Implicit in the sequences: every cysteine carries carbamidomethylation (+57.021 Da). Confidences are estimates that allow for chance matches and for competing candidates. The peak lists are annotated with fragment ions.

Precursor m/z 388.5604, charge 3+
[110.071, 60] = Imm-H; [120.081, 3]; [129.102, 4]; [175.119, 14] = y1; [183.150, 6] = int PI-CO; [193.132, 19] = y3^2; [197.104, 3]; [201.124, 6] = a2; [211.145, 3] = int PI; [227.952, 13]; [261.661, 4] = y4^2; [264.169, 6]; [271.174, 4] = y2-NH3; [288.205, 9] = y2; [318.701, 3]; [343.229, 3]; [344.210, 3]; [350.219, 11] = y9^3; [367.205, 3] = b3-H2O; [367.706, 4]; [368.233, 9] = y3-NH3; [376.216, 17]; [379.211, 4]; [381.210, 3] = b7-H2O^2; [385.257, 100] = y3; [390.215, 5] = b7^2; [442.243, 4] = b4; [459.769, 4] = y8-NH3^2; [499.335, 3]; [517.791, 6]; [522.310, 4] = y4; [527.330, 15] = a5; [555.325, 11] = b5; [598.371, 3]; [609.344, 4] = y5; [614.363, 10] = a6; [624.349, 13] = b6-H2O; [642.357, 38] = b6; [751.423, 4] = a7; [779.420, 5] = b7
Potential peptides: {"DLRGISHPIR": 0.99}
PTMs: none | Error: +2.0 ppm | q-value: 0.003 | Protein: Glutathione S-transferase (LOC101705794, A0AAX6PK27) | Position in protein: 9-18 | Species: Heterocephalus glaber | Measured neutral mass: 1162.659 Da | Cleavage: one end was not made by the enzyme | Order not shown by the fragments: L2-G4

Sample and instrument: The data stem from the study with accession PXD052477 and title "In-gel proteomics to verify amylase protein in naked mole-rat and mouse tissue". Species listed for the study: Mus musculus and Heterocephalus glaber. Sample details: extract: in-gel tryptic digest. The digestion used trypsin. Fragmentation: HCD; instrument: Orbitrap Exploris 480.